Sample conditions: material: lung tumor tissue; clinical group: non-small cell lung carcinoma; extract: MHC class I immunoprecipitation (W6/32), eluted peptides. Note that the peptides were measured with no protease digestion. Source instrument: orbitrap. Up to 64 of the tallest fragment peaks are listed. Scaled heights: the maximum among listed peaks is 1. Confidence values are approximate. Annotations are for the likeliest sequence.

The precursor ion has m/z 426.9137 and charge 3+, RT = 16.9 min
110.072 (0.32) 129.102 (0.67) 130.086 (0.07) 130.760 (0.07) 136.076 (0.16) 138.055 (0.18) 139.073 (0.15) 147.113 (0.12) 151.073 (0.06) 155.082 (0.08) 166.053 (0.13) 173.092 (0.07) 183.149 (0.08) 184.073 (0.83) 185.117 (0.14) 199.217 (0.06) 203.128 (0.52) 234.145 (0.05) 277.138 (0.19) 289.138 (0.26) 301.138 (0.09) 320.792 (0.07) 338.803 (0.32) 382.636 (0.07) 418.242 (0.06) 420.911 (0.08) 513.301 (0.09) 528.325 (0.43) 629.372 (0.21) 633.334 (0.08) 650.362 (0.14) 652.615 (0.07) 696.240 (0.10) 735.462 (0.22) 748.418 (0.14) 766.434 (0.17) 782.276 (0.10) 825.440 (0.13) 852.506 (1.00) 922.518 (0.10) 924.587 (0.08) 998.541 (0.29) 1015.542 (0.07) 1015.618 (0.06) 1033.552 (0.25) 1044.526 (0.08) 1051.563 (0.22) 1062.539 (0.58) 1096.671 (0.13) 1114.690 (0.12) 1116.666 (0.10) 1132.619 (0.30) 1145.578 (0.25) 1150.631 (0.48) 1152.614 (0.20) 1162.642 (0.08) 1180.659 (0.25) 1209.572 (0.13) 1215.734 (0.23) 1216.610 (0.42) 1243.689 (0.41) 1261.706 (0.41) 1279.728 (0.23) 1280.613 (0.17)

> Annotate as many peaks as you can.
y1-H2O+ 129.10 | y10+ 1150.63 | y4+ 528.33 | immonium H 110.07 | b10+ 1132.62 | y9-H2O+ 1033.55 | y9+ 1051.56 | y5+ 629.37 | y6+ 766.43 | y6-H2O+ 748.42 | b6+ 650.36 | y1+ 147.11 | y8+ 922.52 | b5+ 513.30 | p-H2O+++ 420.91 | b6-NH3+ 633.33 | y1-NH3+ 130.09

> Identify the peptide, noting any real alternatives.
1) KVEGVHTPRQK, 0.99